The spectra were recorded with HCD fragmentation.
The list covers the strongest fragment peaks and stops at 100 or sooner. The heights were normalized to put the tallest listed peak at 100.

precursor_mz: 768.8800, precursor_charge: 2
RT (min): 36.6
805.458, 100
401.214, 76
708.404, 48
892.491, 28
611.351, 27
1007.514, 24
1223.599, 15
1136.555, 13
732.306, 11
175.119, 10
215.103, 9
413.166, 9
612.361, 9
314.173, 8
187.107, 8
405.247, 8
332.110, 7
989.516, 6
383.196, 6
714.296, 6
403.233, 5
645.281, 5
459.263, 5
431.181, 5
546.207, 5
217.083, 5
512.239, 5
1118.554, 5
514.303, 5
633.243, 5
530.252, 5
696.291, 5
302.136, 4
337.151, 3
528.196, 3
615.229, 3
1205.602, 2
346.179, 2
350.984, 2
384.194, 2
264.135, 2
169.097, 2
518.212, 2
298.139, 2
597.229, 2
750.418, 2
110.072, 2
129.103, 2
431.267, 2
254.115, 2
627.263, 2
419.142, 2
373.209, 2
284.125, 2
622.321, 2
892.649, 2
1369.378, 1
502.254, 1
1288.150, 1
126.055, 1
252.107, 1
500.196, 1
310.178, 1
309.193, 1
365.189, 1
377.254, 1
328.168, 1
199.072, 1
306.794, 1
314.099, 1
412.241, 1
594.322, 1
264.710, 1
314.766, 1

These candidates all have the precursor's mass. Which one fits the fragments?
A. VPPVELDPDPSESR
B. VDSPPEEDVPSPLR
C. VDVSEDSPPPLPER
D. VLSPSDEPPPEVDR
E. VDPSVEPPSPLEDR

Answer: C
Tally of matched b and y ions: 2 for A, 3 for B, 16 for C, 1 for D and 3 for E.

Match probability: 0.99
Labelled peaks:
y_7	805.458
y_3	401.214
y_6	708.404
y_8	892.491
y_5	611.351
y_9	1007.514
y_11	1223.599
b_11	1136.555
b_7	732.306
y_1	175.119
b_2	215.103
b_3	314.173
a_2	187.107
internal-PPPL	405.247
internal-SED	332.110
y_9-H2O	989.516
b_4-H2O	383.196
b_7-H2O	714.296
y_7^2+	403.233
b_6	645.281
internal-DVSE	431.181
internal-SE	217.083
b_5-H2O	512.239
b_11-H2O	1118.554
y_4	514.303
b_5	530.252
internal-DVS	302.136
y_11-H2O	1205.602
y_3-NH3	384.194
b_6-H2O	627.263
internal-SEDS	419.142
internal-DVS-H2O	284.125
a_5	502.254
internal-SE-H2O	199.072
internal-SED-H2O	314.099
y_5-NH3	594.322